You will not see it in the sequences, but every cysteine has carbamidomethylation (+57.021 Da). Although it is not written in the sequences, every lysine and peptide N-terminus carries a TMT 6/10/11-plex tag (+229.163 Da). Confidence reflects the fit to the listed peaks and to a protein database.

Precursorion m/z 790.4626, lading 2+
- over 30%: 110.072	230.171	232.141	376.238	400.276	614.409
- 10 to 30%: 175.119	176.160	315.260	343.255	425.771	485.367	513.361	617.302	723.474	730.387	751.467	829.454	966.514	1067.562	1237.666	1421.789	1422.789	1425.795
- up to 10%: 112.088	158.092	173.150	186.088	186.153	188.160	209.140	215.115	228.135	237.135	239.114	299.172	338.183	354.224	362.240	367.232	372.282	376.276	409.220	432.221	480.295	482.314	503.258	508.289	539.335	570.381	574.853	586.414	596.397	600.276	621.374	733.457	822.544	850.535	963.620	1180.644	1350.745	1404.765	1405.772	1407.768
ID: LGITHVLNAAEGR (prob. 99%)
Formula: C66[13C]4H119N20[15N]O20
Precursor mass error: +3.9 ppm
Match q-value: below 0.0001
Taxon: Mus musculus
Observed mass: 1578.911 Da
Assigned peaks: 110.072: imm(H), 112.088: imm(R-17), 158.092: y1-17, 175.119: y1, 186.088: int NA, 209.140: int HV-28, 215.115: y2-17, 228.135: int LN, 230.171: cleaved tag, 232.141: y2, 237.135: int HV, 239.114: int TH, 299.172: int LNA, 315.260: a1, 338.183: int THV, 343.255: b1, 372.282: a2, 400.276: b2, 409.220: int GITH, 425.771: b6(2+), 432.221: y4, 482.314: b7(2+), 485.367: a3, 503.258: y5, 513.361: b3, 539.335: b8(2+), 574.853: b9(2+), 586.414: a4, 596.397: b4-18, 600.276: y6-17, 614.409: b4, 617.302: y6, 723.474: a5, 730.387: y7, 733.457: b5-18, 751.467: b5, 822.544: a6, 829.454: y8, 850.535: b6, 963.620: b7, 966.514: y9, 1067.562: y10, 1180.644: y11, 1237.666: y12

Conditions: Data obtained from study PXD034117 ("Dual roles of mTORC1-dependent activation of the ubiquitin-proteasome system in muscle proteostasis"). Taxonomy: Mus musculus. Sample conditions: material: skeletal muscle. The sample was digested using trypsin. Instrument for these spectra: Q Exactive HF.